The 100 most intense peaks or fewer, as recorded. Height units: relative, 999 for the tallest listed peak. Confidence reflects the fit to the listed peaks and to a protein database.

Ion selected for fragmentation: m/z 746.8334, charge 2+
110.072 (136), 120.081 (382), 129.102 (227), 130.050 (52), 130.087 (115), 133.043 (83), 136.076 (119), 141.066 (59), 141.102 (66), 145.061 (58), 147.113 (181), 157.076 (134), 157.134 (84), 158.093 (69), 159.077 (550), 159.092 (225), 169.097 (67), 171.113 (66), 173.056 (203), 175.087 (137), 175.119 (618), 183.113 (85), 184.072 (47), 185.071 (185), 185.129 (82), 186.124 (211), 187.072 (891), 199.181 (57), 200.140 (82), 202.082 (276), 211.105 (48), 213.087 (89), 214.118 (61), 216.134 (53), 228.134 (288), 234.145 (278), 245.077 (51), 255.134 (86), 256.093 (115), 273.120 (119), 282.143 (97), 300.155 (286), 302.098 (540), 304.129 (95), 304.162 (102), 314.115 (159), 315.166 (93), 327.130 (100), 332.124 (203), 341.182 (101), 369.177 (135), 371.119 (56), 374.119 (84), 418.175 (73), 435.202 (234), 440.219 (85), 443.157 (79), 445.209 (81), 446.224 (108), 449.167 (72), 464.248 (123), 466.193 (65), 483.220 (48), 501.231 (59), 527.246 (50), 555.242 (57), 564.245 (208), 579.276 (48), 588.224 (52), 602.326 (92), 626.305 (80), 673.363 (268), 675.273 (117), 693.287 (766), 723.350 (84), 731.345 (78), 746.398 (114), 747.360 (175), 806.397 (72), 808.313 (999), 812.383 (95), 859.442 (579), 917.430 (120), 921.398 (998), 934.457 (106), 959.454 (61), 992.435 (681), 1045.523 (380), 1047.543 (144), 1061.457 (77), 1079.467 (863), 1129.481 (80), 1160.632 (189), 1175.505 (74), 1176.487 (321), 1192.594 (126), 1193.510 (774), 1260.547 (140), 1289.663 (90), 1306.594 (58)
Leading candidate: DALNSAIDEEMER (firm)
Modifications: none | Formula: C59H97N17O26S | Calculated mass: 1491.6511 Da | Intensity explained: 54% | Bonds covered: 11 of 12 | Stretches of unproven order: D1-A2
Peak identities: 157.134 = AL-CO internal; 158.093 = y1-NH3; 159.077 = a2; 175.119 = y1; 184.072 = NS-H2O internal; 185.129 = AL internal; 187.072 = b2; 200.140 = LN-CO internal; 202.082 = NS internal; 228.134 = LN internal; 245.077 = DE internal; 273.120 = NSA internal; 282.143 = b3-H2O; 300.155 = b3; 304.162 = y2; 315.166 = LNS internal; 374.119 = DEE internal; 418.175 = y3-NH3; 435.202 = y3; 483.220 = b5-H2O; 501.231 = b5; 555.242 = b6-NH3; 564.245 = y4; 675.273 = y5-H2O; 693.287 = y5; 808.313 = y6; 921.398 = y7; 992.435 = y8; 1061.457 = y9-H2O; 1079.467 = y9; 1175.505 = y10-H2O; 1176.487 = y10-NH3; 1193.510 = y10; 1306.594 = y11

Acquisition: Organisms in this study: Spodoptera frugiperda and Trichoplusia ni. Digestion enzyme: trypsin. These are deconvoluted peaks, so an ion of higher charge, the precursor included, can appear at its 1+ m/z.